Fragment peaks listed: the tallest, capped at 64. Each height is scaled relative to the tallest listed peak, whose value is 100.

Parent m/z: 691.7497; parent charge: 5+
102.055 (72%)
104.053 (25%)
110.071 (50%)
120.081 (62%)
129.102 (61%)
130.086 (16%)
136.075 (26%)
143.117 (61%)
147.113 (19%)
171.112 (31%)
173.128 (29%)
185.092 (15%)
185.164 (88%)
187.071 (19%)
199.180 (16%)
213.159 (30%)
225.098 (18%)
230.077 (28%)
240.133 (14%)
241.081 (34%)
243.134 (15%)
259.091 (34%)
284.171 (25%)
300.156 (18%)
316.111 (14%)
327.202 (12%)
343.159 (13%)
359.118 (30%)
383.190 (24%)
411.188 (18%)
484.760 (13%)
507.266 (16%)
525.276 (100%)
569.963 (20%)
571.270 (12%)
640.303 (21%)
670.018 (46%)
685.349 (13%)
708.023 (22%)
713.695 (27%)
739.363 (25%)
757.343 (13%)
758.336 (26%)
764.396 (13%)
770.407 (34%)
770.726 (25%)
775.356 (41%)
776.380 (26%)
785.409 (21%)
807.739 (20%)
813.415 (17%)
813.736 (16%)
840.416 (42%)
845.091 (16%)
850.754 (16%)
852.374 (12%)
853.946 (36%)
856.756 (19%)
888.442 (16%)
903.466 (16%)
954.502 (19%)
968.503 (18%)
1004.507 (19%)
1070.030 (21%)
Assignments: {"y1": 147.113, "y2": 284.171, "y5": 525.276, "y6": 640.303, "y7": 739.363, "y8": 840.416, "y9": 968.503, "y9^2+": 484.760, "y13^2+": 685.349, "y15^2+": 785.409, "y16^2+": 853.946, "y17^2+": 903.466, "y19^2+": 1004.507, "y19^3+": 670.018, "y20^2+": 1070.030, "y20^3+": 713.695, "y22^3+": 770.407, "y23^3+": 813.415, "b2": 213.159, "b3": 327.202, "b5": 571.270, "b7": 775.356, "b8": 888.442, "y1-H2O": 129.102, "y1-NH3": 130.086, "y5-H2O": 507.266, "b7-H2O": 757.343, "b7-NH3": 758.336, "a2": 185.164, "GI-CO internal": 143.117, "GI internal": 171.112, "PS internal": 185.092, "EG internal": 187.071, "HS internal": 225.098, "ND internal": 230.077, "EE-H2O internal": 241.081, "IE internal": 243.134, "EE internal": 259.091, "GIE internal": 300.156, "EEG internal": 316.111, "IND internal": 343.159, "NDE internal": 359.118, "immonium E": 102.055, "immonium M": 104.053, "immonium H": 110.071, "immonium F": 120.081}
Proposed peptide: VINDEFGIEEGLMTTVHSITATQKTVDGPSHK (0.99)
Modifications: none; Formula: C149H240N40O52S; Intensity explained: 80%; Bonds covered: 20 of 31; Observed mass: 3453.712 Da; Order taken from the database: V1-I2, D4-E5, F6-G7, G11-L12, S18-I19, T20-Q23, G28-S30

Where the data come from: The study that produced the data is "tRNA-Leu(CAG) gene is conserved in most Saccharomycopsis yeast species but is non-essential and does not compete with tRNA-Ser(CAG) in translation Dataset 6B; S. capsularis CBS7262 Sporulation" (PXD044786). Organism(s): Saccharomycopsis capsularis. The protease here was trypsin. The instrument in this experiment was Q Exactive; ions were fragmented by HCD.